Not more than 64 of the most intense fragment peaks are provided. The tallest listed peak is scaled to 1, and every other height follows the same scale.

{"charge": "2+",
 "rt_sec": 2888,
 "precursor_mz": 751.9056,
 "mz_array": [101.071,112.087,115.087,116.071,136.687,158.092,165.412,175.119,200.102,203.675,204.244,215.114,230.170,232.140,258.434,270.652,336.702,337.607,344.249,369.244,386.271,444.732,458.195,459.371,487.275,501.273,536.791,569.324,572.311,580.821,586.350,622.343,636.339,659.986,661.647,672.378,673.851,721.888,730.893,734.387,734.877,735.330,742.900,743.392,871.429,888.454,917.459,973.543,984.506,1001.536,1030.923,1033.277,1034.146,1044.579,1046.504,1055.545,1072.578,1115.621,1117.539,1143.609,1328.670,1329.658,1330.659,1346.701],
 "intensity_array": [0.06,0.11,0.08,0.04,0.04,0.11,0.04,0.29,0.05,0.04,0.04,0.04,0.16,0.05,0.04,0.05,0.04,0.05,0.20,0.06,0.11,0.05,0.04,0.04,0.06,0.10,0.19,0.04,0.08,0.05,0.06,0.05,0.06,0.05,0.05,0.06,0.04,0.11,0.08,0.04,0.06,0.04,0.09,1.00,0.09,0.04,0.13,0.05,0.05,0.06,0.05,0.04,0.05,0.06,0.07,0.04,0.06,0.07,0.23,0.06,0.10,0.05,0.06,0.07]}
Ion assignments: p-NH3++ (743.39), y1+ (175.12), y11+ (1117.54), b8++ (536.79), cleaved tag (230.17), y9+ (917.46), y1-NH3+ (158.09), b1+ (386.27), imm R-NH3 (112.09), b7++ (501.27), p-H2O++ (742.90), b6-NH3+ (871.43), b9++ (572.31), y10+ (1046.50), a9+ (1115.62), a8+ (1044.58), b3+ (586.35), imm Q (101.07), b8+ (1072.58), y7+ (672.38), b7+ (1001.54), b9+ (1143.61), b10++ (636.34), a7+ (973.54), b7-NH3+ (984.51), AQ internal (200.10), y2+ (232.14), b6++ (444.73), b3-NH3+ (569.32), b8-NH3+ (1055.55), y2-NH3+ (215.11), b6+ (888.45)
Candidate peptides:
* [TMT6plex]-RAEMNGLAAQGR - 0.99
PTMs: a TMT 6/10/11-plex tag on the N-terminus | Molecular formula: C58[13C]4H108N21[15N]O19S | Theoretical neutral mass: 1501.7986 Da | Error: -1.3 ppm | Share of listed intensity explained: 67% | Bonds covered: 10 of 11 | Source protein: Fructose-bisphosphate aldolase C (Aldoc, P05063) | Residues: 331-342 | Neutral mass: 1501.797 Da | Stretches of unproven order: M4-N5

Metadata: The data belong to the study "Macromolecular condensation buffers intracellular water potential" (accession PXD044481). This one is from Mus musculus. Primary mouse lung fibroblasts were adapted for two weeks to different temperatures and medium osmolarities to study proteome and phosphoproteome adaptation to changes in water potential. Ten samples (five conditions in duplicate) were TMT-labelled, pooled and fractionated. Sample conditions: material: primary lung fibroblasts; tmt channels: control, hypoosmotic, hyperosmotic, low temperature, high temperature (duplicates) mixed in one run. The proteins underwent trypsin digestion. Fragmentation was carried out by HCD, with Q Exactive as the instrument.